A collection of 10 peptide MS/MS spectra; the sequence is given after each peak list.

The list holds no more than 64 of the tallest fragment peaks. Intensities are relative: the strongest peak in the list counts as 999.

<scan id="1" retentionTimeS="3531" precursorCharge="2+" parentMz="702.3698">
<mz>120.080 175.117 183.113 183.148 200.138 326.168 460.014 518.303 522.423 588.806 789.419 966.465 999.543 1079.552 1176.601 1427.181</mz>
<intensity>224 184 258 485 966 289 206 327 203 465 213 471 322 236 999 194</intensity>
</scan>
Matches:
  NIPLDFADFPVR | 90%
Assigned peaks:
  120.08 imm(F)
  175.12 y1
  200.14 a2
  326.17 int(PLD)
  518.30 y4
  588.81 y10^2
  966.47 y8
  1079.55 y9
  1176.60 y10

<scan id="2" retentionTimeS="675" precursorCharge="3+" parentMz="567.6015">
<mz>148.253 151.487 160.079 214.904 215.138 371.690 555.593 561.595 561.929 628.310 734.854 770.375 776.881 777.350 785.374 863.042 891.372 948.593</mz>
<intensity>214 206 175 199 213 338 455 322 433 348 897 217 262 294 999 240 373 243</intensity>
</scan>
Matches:
  MTFRPHSTDSQTHR | 90%
Assigned peaks:
  561.60 precursor-18^3
  561.93 precursor-17^3
  628.31 y5
  734.85 y12^2
  770.38 b6
  776.88 y13-17^2
  785.37 y13^2

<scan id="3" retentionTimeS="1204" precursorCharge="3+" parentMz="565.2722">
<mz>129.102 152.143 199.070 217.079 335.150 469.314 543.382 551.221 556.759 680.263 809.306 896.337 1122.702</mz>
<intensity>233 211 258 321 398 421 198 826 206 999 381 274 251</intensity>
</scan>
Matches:
  KQLVLSESEESEC[Carbamidomethyl]R | 90%
Assigned peaks:
  199.07 int(SE-18)
  217.08 int(SE)
  335.15 y2
  469.31 b4
  551.22 y4
  680.26 y5
  809.31 y6
  896.34 y7

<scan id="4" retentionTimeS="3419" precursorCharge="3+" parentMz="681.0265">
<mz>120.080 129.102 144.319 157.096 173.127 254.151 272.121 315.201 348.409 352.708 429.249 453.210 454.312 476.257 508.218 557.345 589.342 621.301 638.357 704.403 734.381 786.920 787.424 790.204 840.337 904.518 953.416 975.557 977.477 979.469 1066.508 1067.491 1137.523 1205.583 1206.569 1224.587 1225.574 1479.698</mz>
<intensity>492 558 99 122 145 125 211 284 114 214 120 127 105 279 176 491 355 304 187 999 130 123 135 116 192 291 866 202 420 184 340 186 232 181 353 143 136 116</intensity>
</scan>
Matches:
  [Acetyl]-SEELHSDLIASIFGGKPAK | 90%
Assigned peaks:
  120.08 imm(F)
  129.10 y1-18
  315.20 y3
  352.71 y7^2
  453.21 int(LHSD)
  557.35 y6
  704.40 y7
  840.34 b7
  904.52 y9
  953.42 b8
  975.56 y10
  1066.51 b9
  1137.52 b10
  1206.57 b11-18
  1224.59 b11

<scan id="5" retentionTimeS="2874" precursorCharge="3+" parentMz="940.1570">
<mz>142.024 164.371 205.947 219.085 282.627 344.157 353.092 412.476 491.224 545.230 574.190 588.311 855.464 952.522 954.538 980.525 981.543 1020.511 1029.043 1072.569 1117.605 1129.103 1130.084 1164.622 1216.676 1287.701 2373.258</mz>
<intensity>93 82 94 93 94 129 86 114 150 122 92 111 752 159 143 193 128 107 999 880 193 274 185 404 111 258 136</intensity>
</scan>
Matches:
  GATNFALSPGPAPNHVAVYVPAVGSTPAR | 90%
Assigned peaks:
  344.16 b4
  491.22 b5
  545.23 b6-17
  588.31 y6
  855.46 y9
  954.54 y10
  980.53 y20^2
  1029.04 y21^2
  1072.57 y22^2
  1117.61 y11
  1129.10 y23^2
  1164.62 y24^2
  1216.68 y12
  1287.70 y13

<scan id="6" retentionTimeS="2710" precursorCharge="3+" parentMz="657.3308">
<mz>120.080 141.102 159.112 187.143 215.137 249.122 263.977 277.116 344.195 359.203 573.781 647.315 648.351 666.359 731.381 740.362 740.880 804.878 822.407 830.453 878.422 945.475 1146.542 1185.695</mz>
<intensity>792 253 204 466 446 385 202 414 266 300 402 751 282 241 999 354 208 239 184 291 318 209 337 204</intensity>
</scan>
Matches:
  LTFESVFGGSDVPM[Oxidation]KPSR | 99%
Assigned peaks:
  120.08 imm(F)
  187.14 a2
  215.14 b2
  249.12 int(TF)
  277.12 int(FE)
  344.20 b3-18
  359.20 y3
  573.78 y11^2
  647.32 y12^2
  731.38 y6
  740.36 y14^2
  804.88 y15^2
  830.45 y7
  878.42 y16^2
  945.48 y8
  1146.54 y11

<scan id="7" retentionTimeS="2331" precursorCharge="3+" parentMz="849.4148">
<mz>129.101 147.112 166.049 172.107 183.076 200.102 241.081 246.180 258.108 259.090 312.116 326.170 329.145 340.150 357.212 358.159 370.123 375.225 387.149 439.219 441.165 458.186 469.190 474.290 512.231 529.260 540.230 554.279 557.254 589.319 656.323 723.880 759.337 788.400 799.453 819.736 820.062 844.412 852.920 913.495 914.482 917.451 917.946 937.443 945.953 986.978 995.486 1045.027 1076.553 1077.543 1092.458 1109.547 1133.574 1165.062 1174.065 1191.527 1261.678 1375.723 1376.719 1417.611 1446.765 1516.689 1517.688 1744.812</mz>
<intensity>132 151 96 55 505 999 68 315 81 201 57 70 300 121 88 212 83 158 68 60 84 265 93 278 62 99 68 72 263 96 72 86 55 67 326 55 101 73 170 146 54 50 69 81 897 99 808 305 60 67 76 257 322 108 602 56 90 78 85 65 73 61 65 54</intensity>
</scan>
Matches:
  AQEEVVGEEEANKGYNPLDVEVK | 99%
Assigned peaks:
  129.10 y1-18
  147.11 y1
  172.11 a2
  183.08 b2-17
  200.10 b2
  241.08 int(EE-18)
  246.18 y2
  258.11 int(QE)
  259.09 int(EE)
  312.12 b3-17
  326.17 int(PLD)
  329.15 b3
  340.15 int(EEV-18)
  357.21 y3-18
  358.16 int(EEV)
  375.23 y3
  387.15 int(QEE)
  458.19 b4
  474.29 y4
  529.26 a5
  540.23 b5-17
  554.28 int(PLDVE)
  557.25 b5
  589.32 y5
  656.32 b6
  723.88 y13^2
  788.40 y14^2
  799.45 y7
  844.41 y15-17^2
  852.92 y15^2
  913.50 y8
  917.45 y16^2
  917.95 y16^2+i
  937.44 y17-17^2
  945.95 y17^2
  986.98 y18-17^2
  995.49 y18^2
  1045.03 y19^2
  1076.55 y9
  1109.55 y20^2
  1133.57 y10
  1165.06 y21-18^2
  1174.07 y21^2
  1261.68 y11
  1375.72 y12
  1376.72 y12+i
  1446.77 y13

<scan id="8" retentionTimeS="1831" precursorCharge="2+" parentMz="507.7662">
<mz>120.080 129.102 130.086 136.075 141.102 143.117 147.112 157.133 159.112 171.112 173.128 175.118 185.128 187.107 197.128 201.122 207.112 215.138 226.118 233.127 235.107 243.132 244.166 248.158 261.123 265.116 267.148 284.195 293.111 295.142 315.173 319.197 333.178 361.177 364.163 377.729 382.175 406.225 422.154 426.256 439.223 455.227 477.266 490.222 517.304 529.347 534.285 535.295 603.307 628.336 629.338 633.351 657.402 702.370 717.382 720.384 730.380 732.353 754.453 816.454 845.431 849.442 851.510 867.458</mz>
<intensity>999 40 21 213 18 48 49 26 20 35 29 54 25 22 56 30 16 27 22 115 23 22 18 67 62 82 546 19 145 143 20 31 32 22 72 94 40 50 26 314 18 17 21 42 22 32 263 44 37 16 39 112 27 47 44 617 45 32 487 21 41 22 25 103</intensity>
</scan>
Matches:
  FFSVGASATK | 99%
Assigned peaks:
  120.08 imm(F)
  129.10 y1-18
  130.09 y1-17
  147.11 y1
  159.11 int(SV-28)
  187.11 int(SV)
  207.11 int(FS-28)
  235.11 int(FS)
  248.16 y2
  267.15 a2
  295.14 b2
  319.20 y3
  364.16 b3-18
  382.18 b3
  406.23 y4
  477.27 y5
  534.29 y6
  633.35 y7
  702.37 y8-18
  720.38 y8
  849.44 y9-18
  867.46 y9

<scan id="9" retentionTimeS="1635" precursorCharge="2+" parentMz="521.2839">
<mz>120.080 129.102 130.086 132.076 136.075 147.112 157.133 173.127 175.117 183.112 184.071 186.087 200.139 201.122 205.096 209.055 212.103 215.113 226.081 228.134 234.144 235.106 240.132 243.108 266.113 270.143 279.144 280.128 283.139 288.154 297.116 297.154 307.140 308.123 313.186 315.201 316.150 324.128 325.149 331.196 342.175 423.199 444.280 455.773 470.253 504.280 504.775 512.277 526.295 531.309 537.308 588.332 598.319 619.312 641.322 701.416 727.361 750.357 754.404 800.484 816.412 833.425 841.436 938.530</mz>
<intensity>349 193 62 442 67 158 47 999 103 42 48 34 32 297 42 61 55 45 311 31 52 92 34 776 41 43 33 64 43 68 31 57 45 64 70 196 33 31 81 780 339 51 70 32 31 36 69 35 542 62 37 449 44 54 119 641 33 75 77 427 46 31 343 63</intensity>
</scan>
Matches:
  SLSLDPNPAK | 99%
Assigned peaks:
  129.10 y1-18
  130.09 y1-17
  147.11 y1
  173.13 a2
  183.11 b2-18
  200.14 y2-18
  201.12 b2
  270.14 b3-18
  283.14 int(NPA)
  288.15 b3
  315.20 y3
  316.15 int(SLD)
  512.28 precursor-18^2
  526.30 y5
  641.32 y6
  727.36 b7
  754.40 y7
  841.44 y8

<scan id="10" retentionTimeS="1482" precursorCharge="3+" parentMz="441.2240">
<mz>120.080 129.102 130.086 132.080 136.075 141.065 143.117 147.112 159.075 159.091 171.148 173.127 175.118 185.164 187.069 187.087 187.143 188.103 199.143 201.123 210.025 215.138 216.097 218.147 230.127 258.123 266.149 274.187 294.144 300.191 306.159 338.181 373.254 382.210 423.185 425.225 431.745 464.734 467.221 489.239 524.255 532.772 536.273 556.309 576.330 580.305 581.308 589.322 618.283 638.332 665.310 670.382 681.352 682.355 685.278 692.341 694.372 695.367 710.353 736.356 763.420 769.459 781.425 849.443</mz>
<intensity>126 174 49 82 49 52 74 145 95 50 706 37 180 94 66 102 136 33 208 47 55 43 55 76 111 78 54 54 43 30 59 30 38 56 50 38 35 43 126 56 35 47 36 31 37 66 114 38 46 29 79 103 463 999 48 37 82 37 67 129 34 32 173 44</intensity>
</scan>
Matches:
  AWNTIC[Carbamidomethyl]DVSKK | 90%
Assigned peaks:
  129.10 y1-18
  130.09 y1-17
  147.11 y1
  159.09 imm(W)
  230.13 a2
  258.12 b2
  425.23 y7^2
  524.26 y9-17^2
  532.77 y9^2
  576.33 y5
  736.36 y6
  849.44 y7

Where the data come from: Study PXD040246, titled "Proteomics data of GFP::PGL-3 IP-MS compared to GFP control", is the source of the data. Sample: Caenorhabditis elegans. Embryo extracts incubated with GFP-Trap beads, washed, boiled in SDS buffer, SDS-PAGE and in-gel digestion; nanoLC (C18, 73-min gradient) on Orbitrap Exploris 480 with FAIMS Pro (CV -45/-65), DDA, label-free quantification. Recorded for this sample: material: embryos; treatment: heat stress (26 °C); extract: GFP-Trap immunoprecipitation. Digestion of the proteins employed trypsin. Fragmentation: HCD; instrument: Orbitrap Exploris 480.